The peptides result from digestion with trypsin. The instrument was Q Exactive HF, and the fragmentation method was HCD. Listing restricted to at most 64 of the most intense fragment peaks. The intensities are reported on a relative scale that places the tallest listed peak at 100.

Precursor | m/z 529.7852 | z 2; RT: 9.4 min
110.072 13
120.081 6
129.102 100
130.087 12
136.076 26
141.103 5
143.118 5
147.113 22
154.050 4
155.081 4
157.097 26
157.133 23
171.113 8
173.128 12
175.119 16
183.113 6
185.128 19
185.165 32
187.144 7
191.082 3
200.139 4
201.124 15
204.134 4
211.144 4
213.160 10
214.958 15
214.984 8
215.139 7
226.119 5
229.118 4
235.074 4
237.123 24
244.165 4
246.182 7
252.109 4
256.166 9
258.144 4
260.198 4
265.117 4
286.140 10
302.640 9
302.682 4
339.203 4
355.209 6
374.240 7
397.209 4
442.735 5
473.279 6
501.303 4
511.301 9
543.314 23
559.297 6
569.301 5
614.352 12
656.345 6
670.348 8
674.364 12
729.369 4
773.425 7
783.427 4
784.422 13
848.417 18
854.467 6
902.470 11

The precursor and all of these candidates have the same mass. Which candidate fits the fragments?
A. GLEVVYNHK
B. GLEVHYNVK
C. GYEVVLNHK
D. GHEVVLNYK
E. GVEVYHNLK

E, namely GVEVYHNLK. Counting the matched b and y ions gives 2 for A, 3 for B, 2 for C, 1 for D and 9 for E.

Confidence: 99%
Peak annotations:
y1: 147.11
y2: 260.20
y3: 374.24
y4: 511.30
y5: 674.36
y6: 773.43
y7: 902.47
b2: 157.10
b3: 286.14
y1-NH3: 130.09
y7-H2O²⁺: 442.74
a2: 129.10
a3: 258.14
H immonium: 110.07
Y immonium: 136.08